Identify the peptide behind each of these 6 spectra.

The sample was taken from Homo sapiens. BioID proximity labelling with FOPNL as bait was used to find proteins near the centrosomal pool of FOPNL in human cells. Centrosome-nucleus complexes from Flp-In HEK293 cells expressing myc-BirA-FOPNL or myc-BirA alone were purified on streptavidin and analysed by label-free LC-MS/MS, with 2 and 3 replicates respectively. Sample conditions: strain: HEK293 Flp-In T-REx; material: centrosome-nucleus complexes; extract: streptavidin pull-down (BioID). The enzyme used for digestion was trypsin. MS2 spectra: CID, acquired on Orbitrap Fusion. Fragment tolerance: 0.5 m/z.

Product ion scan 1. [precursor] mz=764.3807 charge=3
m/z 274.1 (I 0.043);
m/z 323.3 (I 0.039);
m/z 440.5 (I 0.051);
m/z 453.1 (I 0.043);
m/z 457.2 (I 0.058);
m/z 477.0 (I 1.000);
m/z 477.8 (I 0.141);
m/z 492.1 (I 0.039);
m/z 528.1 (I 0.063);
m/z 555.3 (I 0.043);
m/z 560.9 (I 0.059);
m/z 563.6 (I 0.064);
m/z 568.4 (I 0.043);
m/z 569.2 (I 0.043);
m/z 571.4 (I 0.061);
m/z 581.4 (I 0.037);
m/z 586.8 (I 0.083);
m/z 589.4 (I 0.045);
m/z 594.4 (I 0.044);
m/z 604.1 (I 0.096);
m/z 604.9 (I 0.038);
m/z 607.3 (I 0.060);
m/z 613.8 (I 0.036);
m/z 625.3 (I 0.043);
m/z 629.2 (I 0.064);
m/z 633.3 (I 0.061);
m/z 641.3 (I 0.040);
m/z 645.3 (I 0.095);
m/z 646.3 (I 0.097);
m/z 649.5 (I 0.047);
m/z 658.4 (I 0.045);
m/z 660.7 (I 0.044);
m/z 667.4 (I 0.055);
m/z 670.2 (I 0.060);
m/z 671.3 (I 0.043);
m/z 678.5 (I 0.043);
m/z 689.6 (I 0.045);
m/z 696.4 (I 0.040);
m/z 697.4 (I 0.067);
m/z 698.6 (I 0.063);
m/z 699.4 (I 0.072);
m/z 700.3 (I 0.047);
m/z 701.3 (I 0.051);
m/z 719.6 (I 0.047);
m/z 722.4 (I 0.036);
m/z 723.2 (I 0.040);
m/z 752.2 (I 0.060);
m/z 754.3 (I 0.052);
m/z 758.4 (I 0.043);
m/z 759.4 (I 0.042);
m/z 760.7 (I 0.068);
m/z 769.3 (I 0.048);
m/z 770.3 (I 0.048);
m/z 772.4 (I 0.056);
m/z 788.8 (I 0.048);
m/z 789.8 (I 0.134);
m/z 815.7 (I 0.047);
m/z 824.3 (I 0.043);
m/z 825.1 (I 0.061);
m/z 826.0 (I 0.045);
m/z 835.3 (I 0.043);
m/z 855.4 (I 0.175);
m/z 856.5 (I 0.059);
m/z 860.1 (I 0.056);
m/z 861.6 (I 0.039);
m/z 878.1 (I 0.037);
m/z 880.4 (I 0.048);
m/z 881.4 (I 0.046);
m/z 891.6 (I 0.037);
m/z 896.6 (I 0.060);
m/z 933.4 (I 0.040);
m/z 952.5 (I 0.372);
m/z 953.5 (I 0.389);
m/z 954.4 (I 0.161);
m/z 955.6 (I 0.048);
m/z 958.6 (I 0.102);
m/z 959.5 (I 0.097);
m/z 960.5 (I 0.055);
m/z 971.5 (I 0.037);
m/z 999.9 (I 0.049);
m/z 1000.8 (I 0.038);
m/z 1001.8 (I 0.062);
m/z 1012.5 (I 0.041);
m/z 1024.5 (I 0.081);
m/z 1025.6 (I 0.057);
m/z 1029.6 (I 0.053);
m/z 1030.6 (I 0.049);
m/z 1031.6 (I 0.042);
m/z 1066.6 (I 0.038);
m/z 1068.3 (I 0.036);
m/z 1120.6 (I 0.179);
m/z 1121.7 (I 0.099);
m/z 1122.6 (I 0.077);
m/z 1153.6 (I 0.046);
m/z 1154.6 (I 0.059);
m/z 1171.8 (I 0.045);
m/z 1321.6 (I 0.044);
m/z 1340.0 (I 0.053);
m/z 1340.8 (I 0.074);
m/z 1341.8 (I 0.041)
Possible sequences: {"GSFPLAAAGPSQSPAPPLPEEDR": "99%"}
Peak annotations:
477.0: y8 2+
604.1: y11 2+
645.3: y5
772.4: b9
855.4: y7
856.5: y7 iso1
952.5: y8
1120.6: y10
1121.7: y10 iso1

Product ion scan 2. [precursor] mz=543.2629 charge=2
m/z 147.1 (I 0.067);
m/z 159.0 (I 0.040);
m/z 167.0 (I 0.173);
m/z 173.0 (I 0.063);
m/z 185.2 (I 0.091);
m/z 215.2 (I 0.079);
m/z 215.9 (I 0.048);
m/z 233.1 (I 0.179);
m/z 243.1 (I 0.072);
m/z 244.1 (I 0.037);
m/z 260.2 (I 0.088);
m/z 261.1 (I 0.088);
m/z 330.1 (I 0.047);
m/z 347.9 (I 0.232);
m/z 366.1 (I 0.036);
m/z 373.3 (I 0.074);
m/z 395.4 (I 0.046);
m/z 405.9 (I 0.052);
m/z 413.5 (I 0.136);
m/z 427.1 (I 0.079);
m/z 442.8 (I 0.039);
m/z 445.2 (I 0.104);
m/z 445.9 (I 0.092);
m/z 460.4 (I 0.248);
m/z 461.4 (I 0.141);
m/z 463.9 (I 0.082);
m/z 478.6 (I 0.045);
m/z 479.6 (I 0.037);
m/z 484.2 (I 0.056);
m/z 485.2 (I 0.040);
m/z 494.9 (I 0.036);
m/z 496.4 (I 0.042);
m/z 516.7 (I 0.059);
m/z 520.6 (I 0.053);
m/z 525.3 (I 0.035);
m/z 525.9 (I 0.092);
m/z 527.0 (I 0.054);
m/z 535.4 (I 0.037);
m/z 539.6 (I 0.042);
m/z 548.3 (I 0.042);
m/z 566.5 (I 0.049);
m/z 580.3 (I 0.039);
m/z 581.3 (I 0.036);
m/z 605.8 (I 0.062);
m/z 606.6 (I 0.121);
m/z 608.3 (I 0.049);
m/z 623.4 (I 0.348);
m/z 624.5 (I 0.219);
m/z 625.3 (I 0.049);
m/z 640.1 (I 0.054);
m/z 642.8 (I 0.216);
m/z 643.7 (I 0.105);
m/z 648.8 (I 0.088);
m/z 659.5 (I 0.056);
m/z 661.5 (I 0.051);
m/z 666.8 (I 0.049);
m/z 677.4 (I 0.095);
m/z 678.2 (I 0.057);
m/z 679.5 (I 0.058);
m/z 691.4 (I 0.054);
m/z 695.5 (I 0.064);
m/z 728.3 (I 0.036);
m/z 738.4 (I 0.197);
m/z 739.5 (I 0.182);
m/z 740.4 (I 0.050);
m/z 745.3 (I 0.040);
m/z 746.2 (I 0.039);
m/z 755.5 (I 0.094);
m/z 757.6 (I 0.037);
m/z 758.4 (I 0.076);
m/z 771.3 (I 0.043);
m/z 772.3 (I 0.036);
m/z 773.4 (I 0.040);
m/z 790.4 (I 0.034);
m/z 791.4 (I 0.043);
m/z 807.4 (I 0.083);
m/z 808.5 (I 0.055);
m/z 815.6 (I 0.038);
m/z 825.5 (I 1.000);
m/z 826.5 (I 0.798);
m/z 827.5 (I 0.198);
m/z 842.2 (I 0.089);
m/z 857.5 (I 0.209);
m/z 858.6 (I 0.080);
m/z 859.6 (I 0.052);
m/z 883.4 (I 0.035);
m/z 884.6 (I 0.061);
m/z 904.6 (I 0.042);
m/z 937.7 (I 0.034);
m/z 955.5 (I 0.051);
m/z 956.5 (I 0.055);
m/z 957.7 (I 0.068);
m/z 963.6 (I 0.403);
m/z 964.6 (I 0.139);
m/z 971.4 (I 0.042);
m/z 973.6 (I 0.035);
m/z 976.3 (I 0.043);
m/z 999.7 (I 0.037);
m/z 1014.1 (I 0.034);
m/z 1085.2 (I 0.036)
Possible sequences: {"EMSDYSLLK": "99%"}
Peak annotations:
147.1: y1
233.1: a2
243.1: b2-H2O
260.2: y2
261.1: b2
330.1: b3-H2O
373.3: y3
413.5: y7 2+
445.2: b4-H2O
460.4: y4
608.3: b5-H2O
623.4: y5
738.4: y6
807.4: y7-H2O
825.5: y7
956.5: y8

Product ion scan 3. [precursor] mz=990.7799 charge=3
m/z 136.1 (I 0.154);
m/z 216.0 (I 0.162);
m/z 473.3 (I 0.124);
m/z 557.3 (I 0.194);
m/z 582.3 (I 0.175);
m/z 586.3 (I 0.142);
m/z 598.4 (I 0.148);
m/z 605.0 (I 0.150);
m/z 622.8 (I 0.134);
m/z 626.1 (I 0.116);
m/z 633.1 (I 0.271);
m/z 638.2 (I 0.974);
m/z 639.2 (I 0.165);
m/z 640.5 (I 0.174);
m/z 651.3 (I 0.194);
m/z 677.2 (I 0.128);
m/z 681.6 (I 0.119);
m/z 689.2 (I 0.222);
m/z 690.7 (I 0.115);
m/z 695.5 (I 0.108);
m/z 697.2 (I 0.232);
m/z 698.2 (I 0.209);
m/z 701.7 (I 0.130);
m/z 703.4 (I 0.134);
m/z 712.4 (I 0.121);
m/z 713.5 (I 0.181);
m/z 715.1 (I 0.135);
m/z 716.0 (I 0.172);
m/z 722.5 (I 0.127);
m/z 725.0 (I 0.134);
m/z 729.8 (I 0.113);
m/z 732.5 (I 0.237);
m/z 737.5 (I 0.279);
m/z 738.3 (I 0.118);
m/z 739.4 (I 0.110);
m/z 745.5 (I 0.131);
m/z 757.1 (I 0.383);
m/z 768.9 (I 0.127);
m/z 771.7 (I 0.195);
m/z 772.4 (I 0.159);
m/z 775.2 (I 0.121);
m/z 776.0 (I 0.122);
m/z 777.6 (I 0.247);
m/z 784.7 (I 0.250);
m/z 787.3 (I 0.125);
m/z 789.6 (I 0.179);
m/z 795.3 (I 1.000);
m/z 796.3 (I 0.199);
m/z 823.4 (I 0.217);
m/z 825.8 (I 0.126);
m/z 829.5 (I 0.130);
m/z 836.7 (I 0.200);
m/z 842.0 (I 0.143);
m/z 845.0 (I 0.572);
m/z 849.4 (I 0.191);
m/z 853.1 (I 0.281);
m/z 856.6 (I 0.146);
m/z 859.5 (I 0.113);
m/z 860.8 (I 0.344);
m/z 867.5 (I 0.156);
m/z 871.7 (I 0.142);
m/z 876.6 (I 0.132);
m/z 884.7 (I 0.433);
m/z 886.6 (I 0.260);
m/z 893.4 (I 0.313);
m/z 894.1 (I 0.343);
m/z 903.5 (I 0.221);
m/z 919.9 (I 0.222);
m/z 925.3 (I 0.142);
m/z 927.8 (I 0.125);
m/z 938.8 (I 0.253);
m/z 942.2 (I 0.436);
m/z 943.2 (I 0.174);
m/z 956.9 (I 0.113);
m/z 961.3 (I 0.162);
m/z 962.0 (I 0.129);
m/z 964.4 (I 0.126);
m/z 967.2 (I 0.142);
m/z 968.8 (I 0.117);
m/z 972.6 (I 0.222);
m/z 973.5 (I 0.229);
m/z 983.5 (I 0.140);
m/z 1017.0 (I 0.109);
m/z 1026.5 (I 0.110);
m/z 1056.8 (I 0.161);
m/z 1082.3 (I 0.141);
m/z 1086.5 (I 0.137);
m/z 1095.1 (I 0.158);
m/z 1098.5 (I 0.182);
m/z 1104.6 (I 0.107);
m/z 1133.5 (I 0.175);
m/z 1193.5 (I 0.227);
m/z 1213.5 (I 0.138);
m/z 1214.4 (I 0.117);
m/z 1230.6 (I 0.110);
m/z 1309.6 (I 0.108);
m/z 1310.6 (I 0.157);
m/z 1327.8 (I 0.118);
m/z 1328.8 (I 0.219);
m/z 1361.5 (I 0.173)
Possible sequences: {"SQTEEITSTTDSVYTGGTEVM(+15.99)VPSFC(+57.02)K": "90%"}
Peak annotations:
136.1: immonium Y
216.0: b2
638.2: y5
639.2: y5 iso1
715.1: y13 2+
737.5: y6
738.3: y6 iso1
876.6: b8
884.7: y7
983.5: y8
1193.5: b11
1213.5: y10
1214.4: y10 iso1
1309.6: y12-H2O
1310.6: y12-NH3
1327.8: y24 2+ or y12

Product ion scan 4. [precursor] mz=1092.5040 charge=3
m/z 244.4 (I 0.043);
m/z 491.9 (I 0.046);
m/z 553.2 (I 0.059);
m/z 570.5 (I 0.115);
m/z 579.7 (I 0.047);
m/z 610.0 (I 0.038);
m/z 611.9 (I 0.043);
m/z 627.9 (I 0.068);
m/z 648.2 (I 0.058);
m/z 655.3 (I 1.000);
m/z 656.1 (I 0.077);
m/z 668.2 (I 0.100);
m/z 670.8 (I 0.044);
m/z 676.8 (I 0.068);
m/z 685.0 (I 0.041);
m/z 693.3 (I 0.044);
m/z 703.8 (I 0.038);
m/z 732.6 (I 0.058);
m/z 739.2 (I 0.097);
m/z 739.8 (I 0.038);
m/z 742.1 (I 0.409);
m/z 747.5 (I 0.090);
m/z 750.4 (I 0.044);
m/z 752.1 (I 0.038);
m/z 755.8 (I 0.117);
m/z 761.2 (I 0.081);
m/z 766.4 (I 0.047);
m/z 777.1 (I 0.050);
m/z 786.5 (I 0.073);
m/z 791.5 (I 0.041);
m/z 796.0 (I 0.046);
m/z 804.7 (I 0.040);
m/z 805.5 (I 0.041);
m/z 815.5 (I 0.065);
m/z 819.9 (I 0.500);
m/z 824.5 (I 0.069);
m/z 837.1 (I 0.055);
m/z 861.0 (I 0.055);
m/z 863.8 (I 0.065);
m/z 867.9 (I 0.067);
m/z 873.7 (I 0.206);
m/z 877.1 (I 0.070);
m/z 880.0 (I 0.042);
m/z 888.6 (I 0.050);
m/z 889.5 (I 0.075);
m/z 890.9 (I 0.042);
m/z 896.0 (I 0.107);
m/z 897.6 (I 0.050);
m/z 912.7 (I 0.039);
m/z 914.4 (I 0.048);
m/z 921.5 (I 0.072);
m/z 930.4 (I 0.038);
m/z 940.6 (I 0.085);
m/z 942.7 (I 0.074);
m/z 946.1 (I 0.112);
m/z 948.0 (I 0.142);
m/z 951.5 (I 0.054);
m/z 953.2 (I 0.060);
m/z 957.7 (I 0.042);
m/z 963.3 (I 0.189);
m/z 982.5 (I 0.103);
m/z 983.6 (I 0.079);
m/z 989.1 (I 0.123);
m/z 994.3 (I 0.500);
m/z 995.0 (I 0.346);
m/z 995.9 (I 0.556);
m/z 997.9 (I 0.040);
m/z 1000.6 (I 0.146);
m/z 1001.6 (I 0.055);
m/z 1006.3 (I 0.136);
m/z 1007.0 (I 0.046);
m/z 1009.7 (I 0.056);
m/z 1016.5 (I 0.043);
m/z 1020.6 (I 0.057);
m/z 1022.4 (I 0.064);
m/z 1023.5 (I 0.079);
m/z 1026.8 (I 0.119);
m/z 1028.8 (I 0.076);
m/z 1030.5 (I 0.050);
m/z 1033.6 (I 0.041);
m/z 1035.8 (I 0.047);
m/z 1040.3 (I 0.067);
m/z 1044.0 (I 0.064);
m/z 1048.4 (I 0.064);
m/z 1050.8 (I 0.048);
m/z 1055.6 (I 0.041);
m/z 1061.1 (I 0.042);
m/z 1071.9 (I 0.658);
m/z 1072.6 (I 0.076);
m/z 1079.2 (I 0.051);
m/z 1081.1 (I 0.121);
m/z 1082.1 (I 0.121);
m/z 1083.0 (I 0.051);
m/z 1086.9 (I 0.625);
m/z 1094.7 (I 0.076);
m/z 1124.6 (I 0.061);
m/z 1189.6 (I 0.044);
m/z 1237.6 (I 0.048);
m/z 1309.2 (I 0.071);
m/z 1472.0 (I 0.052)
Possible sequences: {"GSLGSQGAKDEPEEELQKGM(+15.99)GTVEGGDQSNPK": "90%"}
Peak annotations:
668.2: y13 2+ or y19-H2O 3+
761.2: y15 2+
873.7: y24 3+
946.1: y18 2+
1086.9: prec-H2O 3+

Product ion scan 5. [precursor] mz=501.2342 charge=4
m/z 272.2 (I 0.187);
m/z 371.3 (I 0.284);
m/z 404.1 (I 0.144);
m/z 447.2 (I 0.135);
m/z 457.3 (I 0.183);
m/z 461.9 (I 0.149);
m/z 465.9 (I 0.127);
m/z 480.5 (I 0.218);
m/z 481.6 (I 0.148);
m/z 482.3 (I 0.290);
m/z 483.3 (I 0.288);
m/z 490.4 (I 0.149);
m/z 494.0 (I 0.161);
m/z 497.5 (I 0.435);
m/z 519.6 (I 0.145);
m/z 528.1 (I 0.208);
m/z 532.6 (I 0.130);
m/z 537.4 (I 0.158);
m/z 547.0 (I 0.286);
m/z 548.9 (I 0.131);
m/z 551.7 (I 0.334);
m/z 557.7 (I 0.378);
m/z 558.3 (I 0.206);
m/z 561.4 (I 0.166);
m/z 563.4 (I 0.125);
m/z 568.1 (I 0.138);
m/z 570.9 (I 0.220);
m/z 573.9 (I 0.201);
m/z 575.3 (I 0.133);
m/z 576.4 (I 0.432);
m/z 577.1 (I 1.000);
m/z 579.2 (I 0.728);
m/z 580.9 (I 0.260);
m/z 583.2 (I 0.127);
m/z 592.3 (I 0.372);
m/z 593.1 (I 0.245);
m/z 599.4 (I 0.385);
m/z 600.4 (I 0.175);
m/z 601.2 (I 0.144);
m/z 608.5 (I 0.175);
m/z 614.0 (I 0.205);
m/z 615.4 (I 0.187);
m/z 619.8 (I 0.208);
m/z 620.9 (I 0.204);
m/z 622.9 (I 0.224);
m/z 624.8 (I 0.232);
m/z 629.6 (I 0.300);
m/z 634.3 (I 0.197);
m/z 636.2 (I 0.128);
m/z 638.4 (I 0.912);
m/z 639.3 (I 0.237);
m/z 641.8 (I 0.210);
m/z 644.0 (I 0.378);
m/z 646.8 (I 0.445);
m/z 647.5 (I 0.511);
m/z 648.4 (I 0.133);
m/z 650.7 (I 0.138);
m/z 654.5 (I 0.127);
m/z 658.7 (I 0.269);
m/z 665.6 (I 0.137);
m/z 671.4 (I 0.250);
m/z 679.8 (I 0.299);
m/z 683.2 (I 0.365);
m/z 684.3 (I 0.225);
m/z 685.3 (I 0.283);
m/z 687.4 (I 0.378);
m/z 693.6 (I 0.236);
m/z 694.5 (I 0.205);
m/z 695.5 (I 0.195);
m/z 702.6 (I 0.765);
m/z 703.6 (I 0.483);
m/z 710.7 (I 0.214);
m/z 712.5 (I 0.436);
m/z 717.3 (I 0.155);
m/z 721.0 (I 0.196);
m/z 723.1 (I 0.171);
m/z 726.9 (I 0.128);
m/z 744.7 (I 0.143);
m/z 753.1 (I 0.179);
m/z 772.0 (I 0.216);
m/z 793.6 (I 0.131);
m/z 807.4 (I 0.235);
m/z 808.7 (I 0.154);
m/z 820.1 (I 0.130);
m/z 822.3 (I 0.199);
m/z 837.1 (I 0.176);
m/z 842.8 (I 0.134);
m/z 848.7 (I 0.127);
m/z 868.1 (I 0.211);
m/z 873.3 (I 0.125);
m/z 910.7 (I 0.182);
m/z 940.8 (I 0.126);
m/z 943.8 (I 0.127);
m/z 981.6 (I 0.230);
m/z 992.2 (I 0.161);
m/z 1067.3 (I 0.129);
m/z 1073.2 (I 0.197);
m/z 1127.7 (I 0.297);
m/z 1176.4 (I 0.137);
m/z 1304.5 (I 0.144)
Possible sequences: {"FTHAKEEDDSDQVEVPR": "98%"}
Peak annotations:
272.2: y2
371.3: y3
457.3: b4
482.3: y4-H2O
537.4: b9 2+
599.4: y5
600.4: y5 iso1
638.4: b11 2+
702.6: b12 2+

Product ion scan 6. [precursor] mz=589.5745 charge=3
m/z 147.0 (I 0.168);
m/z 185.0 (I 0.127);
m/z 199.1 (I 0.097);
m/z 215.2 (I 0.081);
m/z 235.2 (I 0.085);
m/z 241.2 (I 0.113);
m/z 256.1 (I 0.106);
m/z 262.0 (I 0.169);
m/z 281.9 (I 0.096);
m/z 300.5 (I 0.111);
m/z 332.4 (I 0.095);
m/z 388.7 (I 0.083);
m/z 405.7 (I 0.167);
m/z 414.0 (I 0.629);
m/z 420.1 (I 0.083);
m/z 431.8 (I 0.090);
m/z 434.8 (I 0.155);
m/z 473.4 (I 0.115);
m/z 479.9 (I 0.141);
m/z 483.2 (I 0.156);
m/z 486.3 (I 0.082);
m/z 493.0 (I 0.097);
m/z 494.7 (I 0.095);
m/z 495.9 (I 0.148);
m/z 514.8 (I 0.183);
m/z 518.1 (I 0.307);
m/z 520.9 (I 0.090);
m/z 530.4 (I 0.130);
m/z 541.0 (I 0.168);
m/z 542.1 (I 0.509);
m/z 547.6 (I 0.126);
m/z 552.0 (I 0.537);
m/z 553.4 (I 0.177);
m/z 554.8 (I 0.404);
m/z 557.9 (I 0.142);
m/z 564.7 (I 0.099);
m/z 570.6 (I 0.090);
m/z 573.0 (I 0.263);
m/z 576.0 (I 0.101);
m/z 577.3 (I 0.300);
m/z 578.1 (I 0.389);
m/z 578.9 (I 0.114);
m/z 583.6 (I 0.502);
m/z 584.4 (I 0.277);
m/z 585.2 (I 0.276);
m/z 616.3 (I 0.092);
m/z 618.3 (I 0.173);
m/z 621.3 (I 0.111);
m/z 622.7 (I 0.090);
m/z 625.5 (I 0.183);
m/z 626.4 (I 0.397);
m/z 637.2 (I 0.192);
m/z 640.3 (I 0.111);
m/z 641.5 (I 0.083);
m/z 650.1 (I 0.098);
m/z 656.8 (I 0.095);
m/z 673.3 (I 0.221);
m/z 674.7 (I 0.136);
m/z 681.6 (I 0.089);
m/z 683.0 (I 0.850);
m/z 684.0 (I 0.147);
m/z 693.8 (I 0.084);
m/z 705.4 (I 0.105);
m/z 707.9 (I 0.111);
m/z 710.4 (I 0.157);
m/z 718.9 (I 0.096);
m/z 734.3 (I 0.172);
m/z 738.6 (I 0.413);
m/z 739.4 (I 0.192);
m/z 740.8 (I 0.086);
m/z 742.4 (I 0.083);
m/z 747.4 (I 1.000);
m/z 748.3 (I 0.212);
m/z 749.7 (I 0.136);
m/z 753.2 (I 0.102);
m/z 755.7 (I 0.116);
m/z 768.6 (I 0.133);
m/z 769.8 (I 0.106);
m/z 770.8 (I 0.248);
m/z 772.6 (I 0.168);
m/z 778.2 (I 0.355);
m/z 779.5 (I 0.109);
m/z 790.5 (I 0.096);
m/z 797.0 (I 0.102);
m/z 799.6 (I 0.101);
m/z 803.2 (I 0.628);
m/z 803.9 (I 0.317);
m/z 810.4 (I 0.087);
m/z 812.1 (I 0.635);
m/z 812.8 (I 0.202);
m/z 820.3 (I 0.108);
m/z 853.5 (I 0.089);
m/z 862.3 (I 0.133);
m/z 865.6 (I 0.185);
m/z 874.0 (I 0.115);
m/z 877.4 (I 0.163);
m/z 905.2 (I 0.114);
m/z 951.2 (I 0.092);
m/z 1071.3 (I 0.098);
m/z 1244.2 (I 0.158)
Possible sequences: {"GSEEDEEEKLEDDDK": "99%"}
Peak annotations:
147.0: y1
256.1: b3-H2O
262.0: y2
388.7: b7 2+
431.8: y7 2+
518.1: b5
583.6: prec-H2O 3+
621.3: y5
625.5: y10 2+
683.0: y11 2+
734.3: y6
747.4: y12 2+
753.2: b13 2+
812.1: y13 2+
905.2: b8